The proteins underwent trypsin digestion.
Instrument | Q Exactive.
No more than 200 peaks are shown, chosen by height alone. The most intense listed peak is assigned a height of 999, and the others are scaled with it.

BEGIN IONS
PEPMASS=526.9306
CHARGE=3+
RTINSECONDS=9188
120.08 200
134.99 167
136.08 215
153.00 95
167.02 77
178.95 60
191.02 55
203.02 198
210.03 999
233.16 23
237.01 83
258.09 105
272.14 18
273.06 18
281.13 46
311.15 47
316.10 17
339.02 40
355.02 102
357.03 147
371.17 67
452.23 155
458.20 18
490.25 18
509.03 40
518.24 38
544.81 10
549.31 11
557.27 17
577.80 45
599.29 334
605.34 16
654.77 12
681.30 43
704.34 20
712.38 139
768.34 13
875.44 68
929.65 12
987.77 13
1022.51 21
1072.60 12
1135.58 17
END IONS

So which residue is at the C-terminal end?
Arginine (R)

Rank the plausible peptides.
1. VSPC[Carbamidomethyl]LFYIFYNR, 0.99

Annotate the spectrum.
120.08 -> imm(F); 136.08 -> imm(Y); 272.14 -> y(2)-NH3; 371.17 -> PC[Carbamidomethyl]L internal; 452.23 -> y(3); 458.20 -> SPC[Carbamidomethyl]L internal; 518.24 -> PC[Carbamidomethyl]LF internal; 557.27 -> b(5); 599.29 -> y(4); 681.30 -> PC[Carbamidomethyl]LFY internal; 704.34 -> b(6); 712.38 -> y(5); 875.44 -> y(6); 1022.51 -> y(7); 1135.58 -> y(8)

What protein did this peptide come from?
T20D4.11-like domain-containing protein (CELE_T13F3.6, O18089), residues 80 to 91.

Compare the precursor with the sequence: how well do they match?
Error in ppm: -0.1 (calculated m/z 526.9306).

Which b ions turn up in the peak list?
b5 and b6.

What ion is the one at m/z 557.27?
mz=557.27; ion=b(5); description=the first 5 residues (VSPCL), charge 1+